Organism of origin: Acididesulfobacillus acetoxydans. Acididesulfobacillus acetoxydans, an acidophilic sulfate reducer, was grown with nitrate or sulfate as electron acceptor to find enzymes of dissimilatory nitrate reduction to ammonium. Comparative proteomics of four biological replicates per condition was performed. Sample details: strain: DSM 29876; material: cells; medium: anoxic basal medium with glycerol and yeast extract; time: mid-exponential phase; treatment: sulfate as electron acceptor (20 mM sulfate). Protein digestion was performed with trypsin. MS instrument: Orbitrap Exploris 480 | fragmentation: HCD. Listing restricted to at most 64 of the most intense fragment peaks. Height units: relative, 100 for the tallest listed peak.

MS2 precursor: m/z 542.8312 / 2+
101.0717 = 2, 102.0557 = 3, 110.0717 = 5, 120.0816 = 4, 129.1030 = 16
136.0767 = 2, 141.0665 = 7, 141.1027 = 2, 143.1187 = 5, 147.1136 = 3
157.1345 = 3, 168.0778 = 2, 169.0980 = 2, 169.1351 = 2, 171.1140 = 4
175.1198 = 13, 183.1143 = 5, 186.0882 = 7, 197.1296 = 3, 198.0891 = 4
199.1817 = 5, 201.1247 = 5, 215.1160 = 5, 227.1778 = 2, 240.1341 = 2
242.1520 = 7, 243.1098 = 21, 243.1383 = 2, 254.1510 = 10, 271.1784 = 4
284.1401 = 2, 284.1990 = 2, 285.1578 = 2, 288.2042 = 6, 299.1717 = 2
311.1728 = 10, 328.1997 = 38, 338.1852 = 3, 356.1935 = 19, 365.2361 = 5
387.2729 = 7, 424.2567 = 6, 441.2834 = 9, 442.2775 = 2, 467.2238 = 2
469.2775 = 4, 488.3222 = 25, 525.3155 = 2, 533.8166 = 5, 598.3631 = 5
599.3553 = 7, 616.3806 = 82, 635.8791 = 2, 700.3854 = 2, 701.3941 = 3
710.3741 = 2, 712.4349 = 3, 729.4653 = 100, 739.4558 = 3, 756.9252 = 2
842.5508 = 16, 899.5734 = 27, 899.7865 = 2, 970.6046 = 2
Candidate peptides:
#1 GGAGLIQTVIR (prob. 0.99)
Modified residues: none
Theoretical neutral mass: 1083.6400 Da
Matched intensity: 79%
Bond coverage: 9 of 10
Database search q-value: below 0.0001
Species: Acididesulfobacillus acetoxydans
Assigned peaks:
101.0717 = 2 = immonium Q, 102.0557 = 3 = unassigned, 110.0717 = 5 = unassigned, 120.0816 = 4 = unassigned, 129.1030 = 16 = unassigned
136.0767 = 2 = unassigned, 141.0665 = 7 = unassigned, 141.1027 = 2 = unassigned, 143.1187 = 5 = internal-GL-CO, 147.1136 = 3 = unassigned
157.1345 = 3 = unassigned, 168.0778 = 2 = b3-H2O+, 169.0980 = 2 = unassigned, 169.1351 = 2 = unassigned, 171.1140 = 4 = internal-GL
175.1198 = 13 = y1+, 183.1143 = 5 = internal-TV-H2O, 186.0882 = 7 = b3+, 197.1296 = 3 = unassigned, 198.0891 = 4 = unassigned
199.1817 = 5 = internal-LI-CO, 201.1247 = 5 = internal-TV, 215.1160 = 5 = a4+, 227.1778 = 2 = internal-LI, 240.1341 = 2 = unassigned
242.1520 = 7 = internal-IQ, 243.1098 = 21 = b4+, 243.1383 = 2 = unassigned, 254.1510 = 10 = unassigned, 271.1784 = 4 = y2-NH3+
284.1401 = 2 = unassigned, 284.1990 = 2 = internal-GLI, 285.1578 = 2 = unassigned, 288.2042 = 6 = y2+, 299.1717 = 2 = internal-GAGL
311.1728 = 10 = unassigned, 328.1997 = 38 = a5+, 338.1852 = 3 = b5-H2O+, 356.1935 = 19 = b5+, 365.2361 = 5 = y6++
387.2729 = 7 = y3+, 424.2567 = 6 = unassigned, 441.2834 = 9 = y8-H2O++, 442.2775 = 2 = unassigned, 467.2238 = 2 = unassigned
469.2775 = 4 = b6+, 488.3222 = 25 = y4+, 525.3155 = 2 = unassigned, 533.8166 = 5 = unassigned, 598.3631 = 5 = unassigned
599.3553 = 7 = y5-NH3+, 616.3806 = 82 = y5+, 635.8791 = 2 = unassigned, 700.3854 = 2 = unassigned, 701.3941 = 3 = unassigned
710.3741 = 2 = unassigned, 712.4349 = 3 = y6-NH3+, 729.4653 = 100 = y6+, 739.4558 = 3 = unassigned, 756.9252 = 2 = unassigned
842.5508 = 16 = y7+, 899.5734 = 27 = y8+, 899.7865 = 2 = unassigned, 970.6046 = 2 = y9+